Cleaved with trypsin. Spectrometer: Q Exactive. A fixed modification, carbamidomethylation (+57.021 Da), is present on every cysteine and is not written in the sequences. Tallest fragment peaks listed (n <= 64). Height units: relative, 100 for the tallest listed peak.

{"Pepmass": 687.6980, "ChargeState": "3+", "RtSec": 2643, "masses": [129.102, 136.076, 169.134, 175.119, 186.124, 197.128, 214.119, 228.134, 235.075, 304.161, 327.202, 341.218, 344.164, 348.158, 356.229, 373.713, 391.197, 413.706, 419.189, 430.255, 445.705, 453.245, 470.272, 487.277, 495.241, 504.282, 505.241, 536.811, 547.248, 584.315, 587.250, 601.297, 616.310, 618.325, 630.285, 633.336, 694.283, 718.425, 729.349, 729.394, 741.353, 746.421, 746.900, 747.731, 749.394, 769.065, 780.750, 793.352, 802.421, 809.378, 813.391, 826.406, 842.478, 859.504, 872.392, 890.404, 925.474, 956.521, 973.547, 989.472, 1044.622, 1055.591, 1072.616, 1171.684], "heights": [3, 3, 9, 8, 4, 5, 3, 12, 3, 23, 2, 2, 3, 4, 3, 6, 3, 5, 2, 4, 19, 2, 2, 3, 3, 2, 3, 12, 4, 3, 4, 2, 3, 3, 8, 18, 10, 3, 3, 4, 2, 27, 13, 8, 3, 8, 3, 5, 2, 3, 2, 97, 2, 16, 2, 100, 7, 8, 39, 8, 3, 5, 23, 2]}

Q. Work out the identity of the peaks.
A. y1 +R = 175.119 | y2 +E = 304.161 | y3 +D = 419.189 | y4 +Q = 547.248 | y5 +M(ox) = 694.283 | y6 +V = 793.352 | y7 +P = 890.404 | y7++ = 445.705 | y8 +V = 989.472 | y8++ = 495.241 | b3 +KNI = 356.229 | b4 +N = 470.272 | b5 +Y = 633.336 | b6 +I = 746.421 | b6++ = 373.713 | b7 +L = 859.504 | b7++ = 430.255 | b8 +N = 973.547 | b8++ = 487.277 | b9 +V = 1072.616 | b9++ = 536.811 | b10 +V = 1171.684 | y5-CH4SO = 630.285 | y6-CH4SO = 729.349 | y7-CH4SO = 826.406 | y7-H2O = 872.392 | y7-CH4SO++ = 413.706 | y8-CH4SO = 925.474 | b4-NH3 = 453.245 | b5-NH3 = 616.310 | b6-NH3 = 729.394 | b7-NH3 = 842.478 | b8-NH3 = 956.521 | b9-NH3 = 1055.591 | a6 = 718.425 | a9 = 1044.622 | int(VP-CO) = 169.134 | int(NV-CO) = 186.124 | int(VP) = 197.128 | int(NV) = 214.119 | int(NI) = 228.134 | int(LNV) = 327.202 | int(ILN) = 341.218 | int(PVM(ox)) = 344.164 | int(INY) = 391.197 | int(INYI) = 504.282 | int(NINY) = 505.241 | int(PVM(ox)QD) = 587.250 | imm Y = 136.076

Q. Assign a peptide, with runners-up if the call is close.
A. KNINYILNVVPVM(ox)QDER - 0.99

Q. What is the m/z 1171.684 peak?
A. The ion observed at m/z 1171.684 is b10. It represents the first 10 residues (KNINYILNVV), charge 1+.

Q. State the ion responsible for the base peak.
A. m/z 890.404 is y7: the last 7 residues (PVMQDER), charge 1+.

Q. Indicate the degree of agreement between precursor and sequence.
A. Using the theoretical m/z of 687.6981, one obtains an error of -0.1 ppm.

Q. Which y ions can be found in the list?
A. y1, y2, y3, y4, y5, y6, y7 and y8.